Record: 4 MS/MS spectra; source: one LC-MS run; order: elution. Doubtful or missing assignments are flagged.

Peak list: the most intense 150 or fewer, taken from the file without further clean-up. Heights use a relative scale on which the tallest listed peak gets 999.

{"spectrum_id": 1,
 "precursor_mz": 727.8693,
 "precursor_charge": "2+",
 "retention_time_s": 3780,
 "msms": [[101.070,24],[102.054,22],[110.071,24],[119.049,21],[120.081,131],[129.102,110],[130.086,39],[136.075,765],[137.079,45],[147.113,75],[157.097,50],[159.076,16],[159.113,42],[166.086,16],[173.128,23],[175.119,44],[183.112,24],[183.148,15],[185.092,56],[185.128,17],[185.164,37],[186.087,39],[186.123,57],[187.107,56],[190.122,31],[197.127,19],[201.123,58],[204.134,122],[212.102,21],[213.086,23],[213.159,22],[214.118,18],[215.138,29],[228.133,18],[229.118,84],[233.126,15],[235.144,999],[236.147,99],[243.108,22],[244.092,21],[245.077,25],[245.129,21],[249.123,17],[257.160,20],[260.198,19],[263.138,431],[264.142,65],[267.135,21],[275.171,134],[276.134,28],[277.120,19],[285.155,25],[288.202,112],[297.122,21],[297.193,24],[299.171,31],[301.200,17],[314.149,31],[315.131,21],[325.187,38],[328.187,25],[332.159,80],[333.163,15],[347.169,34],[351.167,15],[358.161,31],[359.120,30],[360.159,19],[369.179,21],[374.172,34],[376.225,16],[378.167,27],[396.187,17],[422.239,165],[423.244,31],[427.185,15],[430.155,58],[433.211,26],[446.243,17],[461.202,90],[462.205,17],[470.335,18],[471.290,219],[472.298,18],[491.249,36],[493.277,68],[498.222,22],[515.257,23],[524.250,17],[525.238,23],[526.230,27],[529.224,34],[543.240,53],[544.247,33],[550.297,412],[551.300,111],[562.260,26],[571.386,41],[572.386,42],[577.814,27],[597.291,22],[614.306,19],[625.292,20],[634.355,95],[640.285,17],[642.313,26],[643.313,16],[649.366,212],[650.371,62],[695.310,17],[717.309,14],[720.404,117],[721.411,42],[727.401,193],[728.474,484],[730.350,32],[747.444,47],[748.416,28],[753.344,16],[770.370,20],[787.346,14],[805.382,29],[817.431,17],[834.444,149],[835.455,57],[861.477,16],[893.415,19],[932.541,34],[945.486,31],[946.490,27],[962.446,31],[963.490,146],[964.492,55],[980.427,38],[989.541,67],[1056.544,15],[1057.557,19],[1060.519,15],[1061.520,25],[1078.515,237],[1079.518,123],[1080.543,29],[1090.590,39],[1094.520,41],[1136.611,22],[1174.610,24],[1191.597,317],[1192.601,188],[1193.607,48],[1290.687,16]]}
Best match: YVLDENAVGAFAGK picked at isotope +1, probability 99%
Mods: none; Molecular formula: C66H100N16O21; Matched intensity: 66%
Interpreted peaks: 147.11 = y1, 204.13 = y2, 275.17 = y3, 422.24 = y4, 493.28 = y5, 550.30 = y6, 649.37 = y7, 325.19 = y7^2+, 720.40 = y8, 834.44 = y9, 963.49 = y10, 1078.52 = y11, 1191.60 = y12, 263.14 = b2, 376.23 = b3, 491.25 = b4, 129.10 = y1-H2O, 130.09 = y1-NH3, 186.12 = y2-H2O, 187.11 = y2-NH3, 257.16 = y3-H2O, 945.49 = y10-H2O, 245.13 = b2-H2O, 717.31 = b6-NH3, 235.14 = a2, 157.10 = internal VG, 185.16 = internal VL-CO, 186.09 = internal NA, 201.12 = internal LD-CO, 213.16 = internal VL, 228.13 = internal AVG, 229.12 = internal LD, 244.09 = internal EN, 245.08 = internal DE, 276.13 = internal GAF, 285.16 = internal NAV, 299.17 = internal AVGA, 315.13 = internal ENA, 328.19 = internal VLD, 347.17 = internal GAFA, 358.16 = internal LDE, 359.12 = internal DEN, 430.16 = internal DENA, 102.05 = immonium E, 120.08 = immonium F, 136.08 = immonium Y, 137.08 = immonium Y isotope, 236.15 = a2 isotope, 264.14 = b2 isotope, 423.24 = y4 isotope, 551.30 = y6 isotope, 650.37 = y7 isotope, 721.41 = y8 isotope, 835.46 = y9 isotope, 946.49 = y10-H2O isotope, 964.49 = y10 isotope, 1079.52 = y11 isotope, 1192.60 = y12 isotope, 1193.61 = y12 2nd isotope

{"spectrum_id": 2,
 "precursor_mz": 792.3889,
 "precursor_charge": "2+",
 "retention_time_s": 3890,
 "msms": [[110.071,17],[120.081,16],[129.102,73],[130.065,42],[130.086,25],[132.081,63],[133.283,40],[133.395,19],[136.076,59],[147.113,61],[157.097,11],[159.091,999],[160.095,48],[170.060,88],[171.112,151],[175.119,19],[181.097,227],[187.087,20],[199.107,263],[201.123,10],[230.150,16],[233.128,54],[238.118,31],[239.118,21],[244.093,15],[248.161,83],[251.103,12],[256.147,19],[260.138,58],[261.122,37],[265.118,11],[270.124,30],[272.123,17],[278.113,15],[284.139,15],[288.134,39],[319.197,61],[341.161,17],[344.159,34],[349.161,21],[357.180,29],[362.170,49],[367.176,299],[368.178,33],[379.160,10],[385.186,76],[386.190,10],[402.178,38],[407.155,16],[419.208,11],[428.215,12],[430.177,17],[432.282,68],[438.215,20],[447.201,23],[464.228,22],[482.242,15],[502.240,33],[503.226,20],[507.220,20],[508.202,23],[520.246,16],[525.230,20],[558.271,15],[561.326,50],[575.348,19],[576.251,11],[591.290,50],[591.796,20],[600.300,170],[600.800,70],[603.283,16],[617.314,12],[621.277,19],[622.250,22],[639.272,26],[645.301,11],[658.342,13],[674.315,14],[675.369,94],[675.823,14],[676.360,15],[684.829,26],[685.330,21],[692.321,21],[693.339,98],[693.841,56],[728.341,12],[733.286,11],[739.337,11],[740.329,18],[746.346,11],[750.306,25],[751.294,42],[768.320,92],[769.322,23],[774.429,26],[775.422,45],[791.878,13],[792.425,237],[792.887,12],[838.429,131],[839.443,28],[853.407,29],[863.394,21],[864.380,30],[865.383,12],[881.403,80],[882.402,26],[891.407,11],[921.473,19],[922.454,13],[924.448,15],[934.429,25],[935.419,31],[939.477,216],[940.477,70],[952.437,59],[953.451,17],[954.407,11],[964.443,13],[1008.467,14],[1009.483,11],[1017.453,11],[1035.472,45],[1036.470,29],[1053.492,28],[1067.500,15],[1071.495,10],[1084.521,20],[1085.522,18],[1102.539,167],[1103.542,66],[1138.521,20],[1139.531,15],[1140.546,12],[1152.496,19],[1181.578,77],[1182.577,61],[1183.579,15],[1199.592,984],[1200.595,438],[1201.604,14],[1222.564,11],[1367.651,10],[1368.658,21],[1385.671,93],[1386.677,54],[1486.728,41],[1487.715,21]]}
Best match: PTWPYTYNELATK, probability 99%
Mods: none; Molecular formula: C75H106N16O22; Precursor mass error: -2.2 ppm; Matched intensity: 77%
Interpreted peaks: 147.11 = y1, 248.16 = y2, 319.20 = y3, 432.28 = y4, 561.33 = y5, 675.37 = y6, 838.43 = y7, 939.48 = y8, 1102.54 = y9, 1199.59 = y10, 600.30 = y10^2+, 1385.67 = y11, 693.34 = y11^2+, 1486.73 = y12, 199.11 = b2, 385.19 = b3, 482.24 = b4, 645.30 = b5, 746.35 = b6, 1152.50 = b9, 129.10 = y1-H2O, 130.09 = y1-NH3, 230.15 = y2-H2O, 658.34 = y6-NH3, 921.47 = y8-H2O, 922.45 = y8-NH3, 1084.52 = y9-H2O, 1181.58 = y10-H2O, 591.29 = y10-H2O^2+, 1367.65 = y11-H2O, 684.83 = y11-NH3^2+, 181.10 = b2-H2O, 367.18 = b3-H2O, 464.23 = b4-H2O, 728.34 = b6-H2O, 891.41 = b7-H2O, 171.11 = a2, 233.13 = internal PY-CO, 244.09 = internal NE, 260.14 = internal TW-CO, 261.12 = internal PY, 265.12 = internal YT, 270.12 = internal TW-H2O, 278.11 = internal YN, 284.14 = internal WP, 288.13 = internal TW, 344.16 = internal PYT-H2O, 362.17 = internal PYT, 379.16 = internal TYN, 407.16 = internal YNE, 428.22 = internal NELA, 447.20 = internal WPY, 508.20 = internal TYNE, 525.23 = internal PYTY, 639.27 = internal PYTYN, 768.32 = internal PYTYNE, 136.08 = immonium Y, 159.09 = immonium W, 160.10 = immonium W isotope, 368.18 = b3-H2O isotope, 386.19 = b3 isotope, 591.80 = y10-H2O^2+ isotope, 600.80 = y10^2+ isotope, 685.33 = y11-NH3^2+ isotope, 693.84 = y11^2+ isotope, 769.32 = internal PYTYNE isotope, 940.48 = y8 isotope, 1085.52 = y9-H2O isotope, 1103.54 = y9 isotope, 1182.58 = y10-H2O isotope, 1183.58 = y10-H2O 2nd isotope, 1200.60 = y10 isotope, 1201.60 = y10 2nd isotope, 1386.68 = y11 isotope

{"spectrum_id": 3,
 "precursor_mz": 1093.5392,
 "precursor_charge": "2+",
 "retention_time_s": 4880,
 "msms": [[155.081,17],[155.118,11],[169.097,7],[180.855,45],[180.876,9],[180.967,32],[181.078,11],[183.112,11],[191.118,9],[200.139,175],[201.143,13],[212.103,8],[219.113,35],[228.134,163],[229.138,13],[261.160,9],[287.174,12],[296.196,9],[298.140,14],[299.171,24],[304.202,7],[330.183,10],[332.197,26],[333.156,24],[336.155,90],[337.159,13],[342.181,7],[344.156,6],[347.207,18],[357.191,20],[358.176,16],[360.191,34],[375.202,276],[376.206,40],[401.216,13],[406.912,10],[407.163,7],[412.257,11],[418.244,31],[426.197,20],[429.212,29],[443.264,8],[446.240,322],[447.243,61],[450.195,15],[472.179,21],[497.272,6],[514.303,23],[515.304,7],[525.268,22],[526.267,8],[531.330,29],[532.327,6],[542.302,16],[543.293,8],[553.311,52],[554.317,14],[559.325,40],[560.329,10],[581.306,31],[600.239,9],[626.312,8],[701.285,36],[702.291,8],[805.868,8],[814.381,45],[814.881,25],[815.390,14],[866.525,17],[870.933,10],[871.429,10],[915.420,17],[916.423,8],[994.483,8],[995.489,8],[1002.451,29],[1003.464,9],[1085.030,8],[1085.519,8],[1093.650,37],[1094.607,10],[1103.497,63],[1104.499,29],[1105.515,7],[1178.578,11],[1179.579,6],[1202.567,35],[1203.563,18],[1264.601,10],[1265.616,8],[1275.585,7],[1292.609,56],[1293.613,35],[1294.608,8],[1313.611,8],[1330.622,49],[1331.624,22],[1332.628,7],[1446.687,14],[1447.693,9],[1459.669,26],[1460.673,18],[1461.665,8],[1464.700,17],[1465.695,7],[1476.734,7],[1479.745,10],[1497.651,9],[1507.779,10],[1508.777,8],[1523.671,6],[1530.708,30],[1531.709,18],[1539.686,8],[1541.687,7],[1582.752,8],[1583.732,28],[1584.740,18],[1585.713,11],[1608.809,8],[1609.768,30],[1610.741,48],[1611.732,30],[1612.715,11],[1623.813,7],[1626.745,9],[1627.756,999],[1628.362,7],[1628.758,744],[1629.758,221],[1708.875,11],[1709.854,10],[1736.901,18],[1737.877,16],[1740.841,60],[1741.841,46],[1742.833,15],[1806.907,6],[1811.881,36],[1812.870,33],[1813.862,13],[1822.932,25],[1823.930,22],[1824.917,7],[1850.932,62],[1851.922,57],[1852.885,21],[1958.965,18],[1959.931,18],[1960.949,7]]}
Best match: no peptide assigned

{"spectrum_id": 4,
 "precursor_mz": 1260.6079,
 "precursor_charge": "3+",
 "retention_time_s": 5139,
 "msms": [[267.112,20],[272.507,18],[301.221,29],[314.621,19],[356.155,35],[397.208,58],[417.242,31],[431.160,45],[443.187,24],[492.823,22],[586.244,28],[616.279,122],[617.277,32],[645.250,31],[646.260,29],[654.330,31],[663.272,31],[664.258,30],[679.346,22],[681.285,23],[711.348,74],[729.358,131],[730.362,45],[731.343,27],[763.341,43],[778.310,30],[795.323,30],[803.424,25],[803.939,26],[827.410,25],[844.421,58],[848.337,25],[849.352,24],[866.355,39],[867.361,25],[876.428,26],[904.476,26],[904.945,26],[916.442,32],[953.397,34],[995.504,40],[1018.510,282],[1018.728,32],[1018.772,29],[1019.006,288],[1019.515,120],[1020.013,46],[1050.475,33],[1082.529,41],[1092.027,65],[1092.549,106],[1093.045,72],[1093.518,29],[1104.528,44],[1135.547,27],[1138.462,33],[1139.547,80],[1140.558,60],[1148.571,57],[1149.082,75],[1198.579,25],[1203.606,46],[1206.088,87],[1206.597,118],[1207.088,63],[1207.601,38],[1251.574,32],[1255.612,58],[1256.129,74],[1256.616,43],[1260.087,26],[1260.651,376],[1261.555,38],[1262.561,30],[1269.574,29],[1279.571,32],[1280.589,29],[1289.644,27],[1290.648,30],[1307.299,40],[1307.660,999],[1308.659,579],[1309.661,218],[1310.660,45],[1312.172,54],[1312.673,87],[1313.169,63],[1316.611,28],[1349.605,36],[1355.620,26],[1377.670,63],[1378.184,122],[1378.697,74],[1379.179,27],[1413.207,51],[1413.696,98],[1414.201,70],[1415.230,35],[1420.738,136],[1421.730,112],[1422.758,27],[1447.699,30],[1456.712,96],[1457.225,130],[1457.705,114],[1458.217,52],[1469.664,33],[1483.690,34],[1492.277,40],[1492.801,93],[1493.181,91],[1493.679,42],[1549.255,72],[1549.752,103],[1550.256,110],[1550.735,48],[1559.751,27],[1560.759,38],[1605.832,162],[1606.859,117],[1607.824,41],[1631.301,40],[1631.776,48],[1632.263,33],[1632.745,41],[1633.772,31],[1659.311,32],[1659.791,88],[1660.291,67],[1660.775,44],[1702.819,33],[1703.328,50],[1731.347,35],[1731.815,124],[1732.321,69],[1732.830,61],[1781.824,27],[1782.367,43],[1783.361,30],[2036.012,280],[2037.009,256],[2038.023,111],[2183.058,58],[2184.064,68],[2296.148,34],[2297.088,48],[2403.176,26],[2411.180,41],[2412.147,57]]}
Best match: NTTGSGYNASAMLVDLFPMSDGKIPAGSSNYTLLER picked at isotope +2, probability 99%
Mods: none; Molecular formula: C163H257N43O56S2; Matched intensity: 61%
Interpreted peaks: 417.24 = y3, 995.50 = y8, 1082.53 = y9, 1139.55 = y10, 1307.66 = y12, 654.33 = y12^2+, 1420.74 = y13, 1605.83 = y15, 803.42 = y15^2+, 904.48 = y17^2+, 2036.01 = y19, 1018.51 = y19^2+, 2183.06 = y20, 1092.03 = y20^2+, 2296.15 = y21, 1148.57 = y21^2+, 2411.18 = y22, 1206.09 = y22^2+, 1255.61 = y23^2+, 1312.17 = y24^2+, 1377.67 = y25^2+, 1413.21 = y26^2+, 1456.71 = y27^2+, 1492.28 = y28^2+, 1549.26 = y29^2+, 1659.31 = y31^2+, 1702.82 = y32^2+, 1731.35 = y33^2+, 1781.82 = y34^2+, 681.29 = b7, 795.32 = b8, 866.36 = b9, 953.40 = b10, 1289.64 = y12-H2O, 1290.65 = y12-NH3, 1447.70 = y27-H2O^2+, 356.16 = b4-H2O, 443.19 = b5-H2O, 663.27 = b7-H2O, 664.26 = b7-NH3, 778.31 = b8-NH3, 848.34 = b9-H2O, 849.35 = b9-NH3, 1138.46 = b12-NH3, 1349.61 = b14-H2O, 1483.69 = b30-H2O^2+, 431.16 = internal PMSD, 867.36 = b9 isotope, 1019.01 = y19^2+ isotope, 1019.52 = y19^2+ 2nd isotope, 1020.01 = y19^2+ 3rd isotope, 1140.56 = y10 isotope, 1149.08 = y21^2+ isotope, 1206.60 = y22^2+ isotope, 1308.66 = y12 isotope, 1309.66 = y12 2nd isotope, 1310.66 = y12 3rd isotope, 1312.67 = y24^2+ isotope, 1313.17 = y24^2+ 2nd isotope, 1413.70 = y26^2+ isotope, 1414.20 = y26^2+ 2nd isotope, 1421.73 = y13 isotope, 1457.23 = y27^2+ isotope, 1549.75 = y29^2+ isotope, 1550.26 = y29^2+ 2nd isotope, 1703.33 = y32^2+ isotope, 2037.01 = y19 isotope, 2038.02 = y19 2nd isotope, 2184.06 = y20 isotope

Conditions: The sample analysed here came from Segatella baroniae B14. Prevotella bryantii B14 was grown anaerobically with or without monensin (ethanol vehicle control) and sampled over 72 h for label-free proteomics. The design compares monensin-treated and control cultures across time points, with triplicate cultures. Protein extraction, SDS-PAGE, in-gel tryptic digest, STAGE tips; nano-LC (C18, 110 min gradient) on Q Exactive HF-X, label-free quantification with MaxQuant. The sample: strain: B14; material: cells; medium: M2-B. Proteolysis: trypsin. Fragmentation technique: HCD.